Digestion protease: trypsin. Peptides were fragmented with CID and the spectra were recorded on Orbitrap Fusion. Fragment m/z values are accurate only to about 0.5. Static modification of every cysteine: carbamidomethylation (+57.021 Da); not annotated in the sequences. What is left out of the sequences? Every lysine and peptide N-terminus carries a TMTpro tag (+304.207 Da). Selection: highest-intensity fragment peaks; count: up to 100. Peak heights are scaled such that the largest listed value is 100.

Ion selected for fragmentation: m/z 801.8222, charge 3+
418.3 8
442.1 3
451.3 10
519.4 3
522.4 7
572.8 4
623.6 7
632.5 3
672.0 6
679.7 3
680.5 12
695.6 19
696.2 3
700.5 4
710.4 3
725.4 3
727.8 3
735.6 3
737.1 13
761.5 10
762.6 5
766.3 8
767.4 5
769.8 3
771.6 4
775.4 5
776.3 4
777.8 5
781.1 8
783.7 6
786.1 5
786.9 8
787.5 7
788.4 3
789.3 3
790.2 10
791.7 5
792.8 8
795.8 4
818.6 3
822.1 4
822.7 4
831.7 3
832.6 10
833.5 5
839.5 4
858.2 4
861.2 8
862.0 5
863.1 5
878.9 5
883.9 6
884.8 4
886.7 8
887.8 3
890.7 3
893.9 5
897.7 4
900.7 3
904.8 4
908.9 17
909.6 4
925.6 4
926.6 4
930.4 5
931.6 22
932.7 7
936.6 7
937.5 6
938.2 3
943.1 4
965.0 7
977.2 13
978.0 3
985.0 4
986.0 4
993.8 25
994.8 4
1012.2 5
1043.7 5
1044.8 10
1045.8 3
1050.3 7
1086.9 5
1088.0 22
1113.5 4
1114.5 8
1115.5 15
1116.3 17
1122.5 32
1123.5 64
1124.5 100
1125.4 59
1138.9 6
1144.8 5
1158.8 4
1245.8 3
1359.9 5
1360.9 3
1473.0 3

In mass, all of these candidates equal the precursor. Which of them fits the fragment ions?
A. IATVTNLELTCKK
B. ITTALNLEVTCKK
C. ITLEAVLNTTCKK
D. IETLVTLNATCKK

Answer: C

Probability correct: 99%
Peak labels:
mz,ion
418.3,b1
451.3,y1
519.4,b2
632.5,b3
680.5,y6(2+)
737.1,y7(2+)
761.5,b4
762.6,b4 13C
786.9,y8(2+)
822.1,y9(2+)
832.6,b5
833.5,b5 13C
931.6,b6
932.7,b6 13C
943.1,y11(2+)
977.2,b12(2+)
993.8,y12(2+)
1043.7,y3
1044.8,b7
1045.8,b7 13C
1144.8,y4
1158.8,b8
1245.8,y5
1359.9,y6
1473.0,y7